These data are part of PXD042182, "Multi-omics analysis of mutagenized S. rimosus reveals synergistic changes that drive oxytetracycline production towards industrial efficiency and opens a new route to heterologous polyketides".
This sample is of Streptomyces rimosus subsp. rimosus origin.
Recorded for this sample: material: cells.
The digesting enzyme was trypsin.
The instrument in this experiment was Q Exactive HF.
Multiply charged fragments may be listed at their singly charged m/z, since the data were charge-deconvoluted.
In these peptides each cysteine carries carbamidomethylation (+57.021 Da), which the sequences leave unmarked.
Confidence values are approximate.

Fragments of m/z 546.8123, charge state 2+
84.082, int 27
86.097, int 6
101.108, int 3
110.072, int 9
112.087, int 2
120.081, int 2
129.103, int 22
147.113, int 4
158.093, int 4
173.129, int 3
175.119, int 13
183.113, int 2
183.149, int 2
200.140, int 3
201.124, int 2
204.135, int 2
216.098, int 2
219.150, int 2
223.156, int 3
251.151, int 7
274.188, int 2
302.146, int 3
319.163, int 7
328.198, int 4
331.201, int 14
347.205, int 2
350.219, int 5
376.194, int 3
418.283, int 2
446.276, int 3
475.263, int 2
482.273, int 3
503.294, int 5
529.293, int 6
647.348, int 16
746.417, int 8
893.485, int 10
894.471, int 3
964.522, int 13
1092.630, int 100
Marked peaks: 175.119: y_1 +R, 376.194: y_4 +GGS, 475.263: y_5 +V, 647.348: y_7 +TA, 746.417: y_8 +V, 893.485: y_9 +F, 964.522: y_10 +A, 200.140: b_2 +KA, 347.205: b_3 +F, 446.276: b_4 +V, 158.093: y_1-NH3, 302.146: y_3-NH3, 183.113: b_2-NH3, 101.108: a_1, 418.283: a_4, 84.082: imm K-NH3, 112.087: imm R-NH3, 120.081: imm F
Peptide call: KAFVTAVGGSR
Match probability: 0.99
Runners-up: none found
Mods: none; Calculated monoisotopic mass: 1091.6087 Da; Share of listed intensity explained: 36%; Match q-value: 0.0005; Species: Streptomyces rimosus; Observed mass: 1091.610 Da